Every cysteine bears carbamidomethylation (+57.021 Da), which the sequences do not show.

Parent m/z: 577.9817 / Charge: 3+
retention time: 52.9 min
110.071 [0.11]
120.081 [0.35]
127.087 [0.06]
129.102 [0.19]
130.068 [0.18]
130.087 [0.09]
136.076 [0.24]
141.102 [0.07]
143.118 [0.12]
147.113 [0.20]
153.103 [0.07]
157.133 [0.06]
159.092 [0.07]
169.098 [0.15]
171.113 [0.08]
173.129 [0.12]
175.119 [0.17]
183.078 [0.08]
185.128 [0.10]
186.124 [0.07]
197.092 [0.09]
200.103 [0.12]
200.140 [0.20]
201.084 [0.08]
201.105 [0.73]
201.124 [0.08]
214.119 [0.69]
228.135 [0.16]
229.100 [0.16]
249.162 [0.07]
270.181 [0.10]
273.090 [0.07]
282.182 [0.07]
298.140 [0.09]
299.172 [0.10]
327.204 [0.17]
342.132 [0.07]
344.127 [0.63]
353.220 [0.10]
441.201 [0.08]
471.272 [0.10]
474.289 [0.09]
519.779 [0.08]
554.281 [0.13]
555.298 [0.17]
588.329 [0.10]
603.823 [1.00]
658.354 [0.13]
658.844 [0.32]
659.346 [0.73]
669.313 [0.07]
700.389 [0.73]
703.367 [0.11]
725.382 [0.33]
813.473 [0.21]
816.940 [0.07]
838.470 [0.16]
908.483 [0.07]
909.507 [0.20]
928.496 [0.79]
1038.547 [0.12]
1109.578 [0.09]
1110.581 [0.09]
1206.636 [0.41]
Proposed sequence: VNLAQPAEAIHNWIR (secure, 99%)
Modifications: none
Chemical formula: C78H122N24O21
Calculated monoisotopic mass: 1730.9216 Da
Matched intensity: 51%
Bond coverage: 12 of 14
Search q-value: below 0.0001
Residues whose order the peaks leave open: A4-Q5, W13-I14
Fragment annotation:
110.071 [0.11] <imm H>
120.081 [0.35] <unknown>
127.087 [0.06] <unknown>
129.102 [0.19] <unknown>
130.068 [0.18] <unknown>
130.087 [0.09] <unknown>
136.076 [0.24] <unknown>
141.102 [0.07] <internal PA-CO>
143.118 [0.12] <unknown>
147.113 [0.20] <unknown>
153.103 [0.07] <unknown>
157.133 [0.06] <internal LA-CO>
159.092 [0.07] <imm W>
169.098 [0.15] <internal PA>
171.113 [0.08] <unknown>
173.129 [0.12] <unknown>
175.119 [0.17] <y1>
183.078 [0.08] <unknown>
185.128 [0.10] <internal LA>
186.124 [0.07] <a2>
197.092 [0.09] <b2-NH3>
200.103 [0.12] <internal AQ>
200.140 [0.20] <internal NL-CO>
201.084 [0.08] <unknown>
201.105 [0.73] <unknown>
201.124 [0.08] <unknown>
214.119 [0.69] <b2>
228.135 [0.16] <internal NL>
229.100 [0.16] <unknown>
249.162 [0.07] <unknown>
270.181 [0.10] <unknown>
273.090 [0.07] <unknown>
282.182 [0.07] <unknown>
298.140 [0.09] <internal PAE>
299.172 [0.10] <internal NLA>
327.204 [0.17] <b3>
342.132 [0.07] <unknown>
344.127 [0.63] <unknown>
353.220 [0.10] <unknown>
441.201 [0.08] <unknown>
471.272 [0.10] <unknown>
474.289 [0.09] <y3>
519.779 [0.08] <y8^2>
554.281 [0.13] <unknown>
555.298 [0.17] <y9^2>
588.329 [0.10] <y4>
603.823 [1.00] <y10^2>
658.354 [0.13] <unknown>
658.844 [0.32] <y11-H2O^2>
659.346 [0.73] <y11-NH3^2>
669.313 [0.07] <unknown>
700.389 [0.73] <unknown>
703.367 [0.11] <y12^2>
725.382 [0.33] <y5>
813.473 [0.21] <unknown>
816.940 [0.07] <y14^2>
838.470 [0.16] <y6>
908.483 [0.07] <unknown>
909.507 [0.20] <y7>
928.496 [0.79] <unknown>
1038.547 [0.12] <y8>
1109.578 [0.09] <y9>
1110.581 [0.09] <y9 iso1>
1206.636 [0.41] <y10>

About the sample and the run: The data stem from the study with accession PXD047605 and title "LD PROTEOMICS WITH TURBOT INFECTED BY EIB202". The sample analysed here came from Scophthalmus maximus. Recorded for this sample: material: liver lipid droplets; time: 48 hours post-injection; treatment: PBS injection (control). Protease for the digest: trypsin. MS/MS on Q Exactive HF, fragmentation by HCD.